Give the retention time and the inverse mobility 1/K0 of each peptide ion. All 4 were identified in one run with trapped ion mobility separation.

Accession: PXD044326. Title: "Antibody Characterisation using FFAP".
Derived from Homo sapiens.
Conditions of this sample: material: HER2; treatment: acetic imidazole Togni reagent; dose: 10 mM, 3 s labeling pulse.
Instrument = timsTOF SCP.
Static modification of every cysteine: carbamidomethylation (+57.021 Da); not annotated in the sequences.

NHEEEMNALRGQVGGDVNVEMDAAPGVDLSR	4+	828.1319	24.8	0.906
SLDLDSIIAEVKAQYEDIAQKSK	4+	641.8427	39.1	0.902
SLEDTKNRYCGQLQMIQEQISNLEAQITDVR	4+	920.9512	37.6	0.955
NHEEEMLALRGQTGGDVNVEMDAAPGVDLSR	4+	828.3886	25.3	0.892